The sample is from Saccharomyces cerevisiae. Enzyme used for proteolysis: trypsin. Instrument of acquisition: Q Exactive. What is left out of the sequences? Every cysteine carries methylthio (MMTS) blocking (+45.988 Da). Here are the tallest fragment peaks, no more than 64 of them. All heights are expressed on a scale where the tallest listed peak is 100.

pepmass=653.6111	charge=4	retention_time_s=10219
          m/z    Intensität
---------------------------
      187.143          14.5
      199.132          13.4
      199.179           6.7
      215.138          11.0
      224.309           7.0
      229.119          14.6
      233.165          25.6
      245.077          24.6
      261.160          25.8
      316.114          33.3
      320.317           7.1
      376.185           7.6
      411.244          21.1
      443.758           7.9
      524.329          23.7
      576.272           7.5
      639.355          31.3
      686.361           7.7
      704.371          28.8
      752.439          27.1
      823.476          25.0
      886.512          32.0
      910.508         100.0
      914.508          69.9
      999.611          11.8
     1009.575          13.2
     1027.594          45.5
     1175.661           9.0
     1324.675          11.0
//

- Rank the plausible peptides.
  AFIRDTPILFLDEAVSALDIVHR
Confidence: 99%

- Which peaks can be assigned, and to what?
  229.119 (internal LD); 233.165 (internal FI-CO); 245.077 (internal DE); 261.160 (internal FI); 316.114 (internal DEA); 376.185 (internal FLD); 411.244 (y3+); 524.329 (y4+); 639.355 (y5+); 686.361 (b6-H2O+); 704.371 (b6+); 752.439 (y6+); 823.476 (y7+); 886.512 (a8+); 910.508 (y8+); 914.508 (b8+); 1009.575 (y9+); 1027.594 (b9+); 1324.675 (y12+)

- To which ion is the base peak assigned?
  Identity of m/z 910.508: y8+ - the last 8 residues (SALDIVHR), charge 1+.

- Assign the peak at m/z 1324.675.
  The ion at m/z 1324.675 is y12+, corresponding to the last 12 residues (DEAVSALDIVHR), charge 1+.

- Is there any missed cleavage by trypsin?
  1, C-terminal to R4.